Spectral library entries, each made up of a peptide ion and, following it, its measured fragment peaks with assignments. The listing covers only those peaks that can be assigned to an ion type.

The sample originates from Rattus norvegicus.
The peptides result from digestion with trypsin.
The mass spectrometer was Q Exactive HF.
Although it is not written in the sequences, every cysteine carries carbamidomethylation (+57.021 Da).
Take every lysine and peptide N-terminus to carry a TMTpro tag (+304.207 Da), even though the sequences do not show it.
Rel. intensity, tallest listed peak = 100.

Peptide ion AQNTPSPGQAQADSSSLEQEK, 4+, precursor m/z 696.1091
157.0971; 6 "internal-PS-CO" | 172.1080; 7 "internal-QA-CO" | 185.0920; 6 "internal-PS" | 200.1028; 7 "internal-QA" | 240.0978; 10 "internal-EQ-H2O" |
258.1083; 5 "internal-EQ" | 283.1401; 21 "internal-PGQ" | 305.2144; 10 "tag ion" | 354.1786; 10 "internal-PGQA" | 376.2515; 29 "b1" |
451.3199; 78 "y1" | 467.2253; 5 "internal-PSPGQ" | 482.2359; 11 "internal-PGQAQ" | 504.3102; 42 "b2" | 538.2612; 5 "internal-PSPGQA" |
553.2747; 7 "internal-PGQAQA" | 562.3522; 15 "y2-H2O" | 580.3627; 61 "y2" | 590.3577; 5 "a3" | 618.3533; 60 "b3" |
690.4103; 19 "y3-H2O" | 691.3989; 34 "y3-NH3" | 701.3910; 20 "b4-H2O" | 708.4214; 44 "y3" | 719.4013; 100 "b4" |
819.4492; 14 "y4-H2O" | 837.4639; 33 "y4" | 875.4953; 10 "a6" | 885.4710; 20 "b6-H2O" | 903.4856; 60 "b6" |
950.5483; 8 "y5" | 1037.5804; 7 "y6" | 1124.6132; 5 "y7" | 1167.6050; 11 "b9-H2O" | 1185.6184; 8 "b9" |
1211.6460; 6 "y8" | 1238.6420; 12 "b10-H2O" | 1256.6575; 12 "b10" | 1326.6730; 5 "y9" | 1366.7029; 6 "b11-H2O" |
1397.7086; 6 "y10" | 1861.9192; 5 "y15-NH3" | 1878.9380; 15 "y15"
How sure: firm

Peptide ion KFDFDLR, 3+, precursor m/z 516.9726
112.0869; 2 "imm R-NH3" | 120.0808; 9 "imm F" | 158.0925; 5 "y1-NH3" | 175.1190; 21 "y1" | 271.1767; 7 "y2-NH3" |
288.2033; 100 "y2" | 305.2146; 9 "tag ion" | 550.2983; 14 "y4" | 737.5178; 2 "b1" | 812.3941; 3 "y6" |
999.6127; 11 "b3" | 1146.6826; 2 "b4" | 1261.7083; 29 "b5"
How sure: firm

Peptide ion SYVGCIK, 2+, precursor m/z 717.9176
136.0756; 4 "imm Y" | 305.2144; 11 "tag ion" | 364.2514; 2 "a1" | 392.2464; 14 "b1" | 451.3198; 26 "y1" |
527.3147; 5 "a2" | 537.3011; 3 "b2-H2O" | 555.3104; 18 "b2" | 564.4039; 10 "y2" | 626.3835; 6 "a3" |
654.3782; 18 "b3" | 711.4002; 8 "b4" | 724.4357; 6 "y3" | 781.4562; 30 "y4" | 843.4352; 7 "a5" |
871.4302; 19 "b5" | 880.5243; 12 "y5" | 956.5213; 7 "a6" | 984.5146; 11 "b6" | 1043.5884; 9 "y6" |
1434.8267; 100 "p"
How sure: firm

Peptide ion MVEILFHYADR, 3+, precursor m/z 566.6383
110.0712; 58 "imm H" | 120.0807; 100 "imm F" | 136.0757; 34 "imm Y" | 175.1189; 34 "y1" | 285.1343; 13 "internal-FH" |
305.2146; 26 "tag ion" | 361.1831; 8 "y3" | 436.2549; 22 "b1" | 524.2464; 36 "y4" | 535.3237; 23 "b2" |
661.3054; 59 "y5" | 664.3662; 83 "b3" | 749.4592; 9 "a4" | 777.4500; 47 "b4" | 808.3736; 54 "y6" |
890.5348; 19 "b5" | 921.4581; 25 "y7" | 1034.5352; 8 "y8" | 1163.5865; 10 "y9" | 1262.6523; 8 "y10"
How sure: firm

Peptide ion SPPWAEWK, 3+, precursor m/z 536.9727
159.0917; 33 "imm W" | 305.2145; 20 "tag ion" | 381.1920; 6 "internal-PPW" | 392.2466; 68 "b1" | 451.3201; 100 "y1" |
581.2725; 6 "internal-PPWAE" | 586.3523; 8 "b3" | 620.3732; 16 "y2-NH3" | 637.3995; 32 "y2" | 748.4319; 6 "y3-H2O" |
766.4428; 13 "y3" | 837.4782; 8 "y4" | 843.4684; 12 "b5" | 972.5106; 7 "b6"
How sure: firm